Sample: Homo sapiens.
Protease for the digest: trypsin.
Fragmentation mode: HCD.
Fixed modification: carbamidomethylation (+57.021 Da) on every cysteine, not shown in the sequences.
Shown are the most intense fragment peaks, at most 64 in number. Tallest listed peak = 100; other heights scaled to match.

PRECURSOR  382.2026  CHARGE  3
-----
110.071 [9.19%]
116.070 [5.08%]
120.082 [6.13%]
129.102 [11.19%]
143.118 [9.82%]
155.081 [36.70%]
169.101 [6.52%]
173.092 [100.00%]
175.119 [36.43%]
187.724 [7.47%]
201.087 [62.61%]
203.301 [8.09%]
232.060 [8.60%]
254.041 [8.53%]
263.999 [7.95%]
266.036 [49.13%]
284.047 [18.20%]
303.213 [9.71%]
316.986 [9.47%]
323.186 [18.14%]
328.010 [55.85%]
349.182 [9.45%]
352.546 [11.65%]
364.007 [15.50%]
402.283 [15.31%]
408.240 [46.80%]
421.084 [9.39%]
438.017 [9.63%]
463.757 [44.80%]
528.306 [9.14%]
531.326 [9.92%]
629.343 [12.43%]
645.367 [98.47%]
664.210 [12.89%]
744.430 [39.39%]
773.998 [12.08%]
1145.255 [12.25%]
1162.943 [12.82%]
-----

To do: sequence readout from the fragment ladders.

The 3+ precursor at m/z 382.2026 corresponds to a neutral mass of 1143.586 Da.

The y-ion series, read from the C-terminus, with a start of 19.018 (water plus a proton):
y1 175.119: +156.101 = R
y2 303.213: +128.094 = K
y3 402.283: +99.070 = V
y4 531.326: +129.043 = E
y5 645.367: +114.041 = N
y6 744.430: +99.063 = V
Beyond the last y ion, up to the whole peptide (MH+): 400.16 = a stretch that the mass alone does not identify

Combined: [gap 400.16]VNEVKR. These steps give only the mass of each gap.

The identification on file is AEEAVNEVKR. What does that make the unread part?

The gap of 400.16 is AEEA, calculated 400.159.
Its calculated mass is 1143.588 Da, and the precursor gives 1143.586.

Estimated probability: 0.99
Ions assigned:
a2 173.09
y1 175.12
b2 201.09
y2 303.21
y5^2+ 323.19
y3 402.28
y7^2+ 408.24
y8-H2O^2+ 463.76
y4 531.33
y5 645.37
y6 744.43